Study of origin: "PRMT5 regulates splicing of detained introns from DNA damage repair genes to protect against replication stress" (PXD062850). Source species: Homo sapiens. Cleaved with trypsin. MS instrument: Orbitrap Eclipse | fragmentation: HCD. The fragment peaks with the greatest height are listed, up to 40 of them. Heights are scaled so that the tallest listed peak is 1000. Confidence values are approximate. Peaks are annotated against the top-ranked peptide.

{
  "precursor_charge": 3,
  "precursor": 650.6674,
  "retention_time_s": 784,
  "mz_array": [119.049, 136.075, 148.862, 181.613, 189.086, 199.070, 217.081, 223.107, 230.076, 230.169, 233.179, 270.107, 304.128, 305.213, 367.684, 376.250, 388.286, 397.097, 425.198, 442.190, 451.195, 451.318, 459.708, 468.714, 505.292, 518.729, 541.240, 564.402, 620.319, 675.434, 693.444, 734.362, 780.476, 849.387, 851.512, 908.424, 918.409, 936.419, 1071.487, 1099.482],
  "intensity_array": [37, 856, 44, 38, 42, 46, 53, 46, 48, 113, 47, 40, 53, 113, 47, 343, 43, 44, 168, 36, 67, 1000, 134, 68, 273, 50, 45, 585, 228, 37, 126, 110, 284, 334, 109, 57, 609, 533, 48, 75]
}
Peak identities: y1 451.318 | y2 564.402 | y3 693.444 | y4 780.476 | y5 851.512 | b1 376.250 | b2 505.292 | b3 620.319 | b4 734.362 | b5 849.387 | b6 936.419 | b7 1099.482 | y3-18 675.434 | b6-18 918.409 | a6 908.424 | a7 1071.487 | SE-28 internal 189.086 | SE-18 internal 199.070 | SE internal 217.081 | DN internal 230.076 | imm(Y) 136.075 | cleaved tag 305.213
Proposed peptide: [TMTpro]-AEDNDSYASEIK[TMTpro]
P(correct): 99%
Calculated monoisotopic mass: 1948.9875 Da
Intensity explained: 84%
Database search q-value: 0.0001
Protein's organism: Homo sapiens